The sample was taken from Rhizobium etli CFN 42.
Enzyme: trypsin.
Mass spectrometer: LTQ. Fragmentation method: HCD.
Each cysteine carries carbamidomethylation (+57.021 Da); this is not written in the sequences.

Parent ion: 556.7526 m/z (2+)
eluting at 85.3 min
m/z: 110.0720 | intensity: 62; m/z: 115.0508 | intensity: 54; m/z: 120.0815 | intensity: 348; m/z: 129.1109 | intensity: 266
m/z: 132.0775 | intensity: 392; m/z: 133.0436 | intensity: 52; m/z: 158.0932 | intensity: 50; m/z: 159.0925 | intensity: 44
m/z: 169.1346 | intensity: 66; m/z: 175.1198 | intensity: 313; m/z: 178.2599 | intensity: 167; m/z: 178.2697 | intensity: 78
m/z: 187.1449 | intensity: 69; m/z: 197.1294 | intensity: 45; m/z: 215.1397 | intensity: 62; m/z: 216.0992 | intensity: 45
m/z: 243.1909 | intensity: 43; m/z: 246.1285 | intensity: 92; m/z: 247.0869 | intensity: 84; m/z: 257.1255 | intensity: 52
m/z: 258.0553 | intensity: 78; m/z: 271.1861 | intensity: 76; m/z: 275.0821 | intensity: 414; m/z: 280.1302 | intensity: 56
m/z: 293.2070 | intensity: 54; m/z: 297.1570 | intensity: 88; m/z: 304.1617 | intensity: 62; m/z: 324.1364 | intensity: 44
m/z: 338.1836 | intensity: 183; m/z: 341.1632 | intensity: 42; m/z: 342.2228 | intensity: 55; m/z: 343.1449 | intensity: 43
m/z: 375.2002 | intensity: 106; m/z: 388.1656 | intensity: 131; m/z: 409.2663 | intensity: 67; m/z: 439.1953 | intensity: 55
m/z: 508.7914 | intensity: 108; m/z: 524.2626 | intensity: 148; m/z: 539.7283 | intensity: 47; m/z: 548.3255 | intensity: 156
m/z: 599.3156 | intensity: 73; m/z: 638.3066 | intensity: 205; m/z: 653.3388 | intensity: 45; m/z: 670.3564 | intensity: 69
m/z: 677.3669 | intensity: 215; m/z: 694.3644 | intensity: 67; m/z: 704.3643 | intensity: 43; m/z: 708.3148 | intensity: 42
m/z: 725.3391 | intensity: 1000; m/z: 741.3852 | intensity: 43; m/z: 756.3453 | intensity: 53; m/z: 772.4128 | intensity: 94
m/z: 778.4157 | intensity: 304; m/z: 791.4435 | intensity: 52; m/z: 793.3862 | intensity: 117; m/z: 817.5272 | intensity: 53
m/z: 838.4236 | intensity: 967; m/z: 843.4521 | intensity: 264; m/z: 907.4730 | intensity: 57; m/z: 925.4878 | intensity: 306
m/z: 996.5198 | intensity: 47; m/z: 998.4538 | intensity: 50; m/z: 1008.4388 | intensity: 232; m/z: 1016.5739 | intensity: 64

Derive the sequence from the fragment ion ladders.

Precursor record: m/z 556.7526 | charge 2+ | neutral mass 1111.491 Da.

Reading the y ions from the C-terminus, with water plus a proton (19.018) as the start:
y1 175.1198: +156.1020 = R
y2 338.1836: +163.0638 = Y
y3 524.2626: +186.0790 = W
y4 638.3066: +114.0440 = N
y5 725.3391: +87.0325 = S
y6 838.4236: +113.0845 = L/I
y7 998.4538: +160.0302 = C(+57.02)
Delta (MH+ - last y): 114.04 = N

b ladder, starting at 1.007 for a proton, read from the N-terminus:
b2 275.0821: +274.0748 = perhaps C(+57.02) + N (order unknown)
b3 388.1656: +113.0835 = L/I

The matching sequence is NCLSNWYR, which has a calculated mass of 1111.487 Da. The steps do not tell L from I, so the letters chosen there are not shown by the ladders.

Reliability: 99%
Fragment annotation: 725.34 y(5)+ | 838.42 y(6)+ | 275.08 b(2)+ | 175.12 y(1)+ | 638.31 y(4)+ | 338.18 y(2)+ | 524.26 y(3)+ | 388.17 b(3)+ | 247.09 a(2)+ | 258.06 b(2)-NH3+ | 133.04 immonium C(cam) | 158.09 y(1)-NH3+ | 998.45 y(7)+ | 159.09 immonium W | 708.31 y(5)-NH3+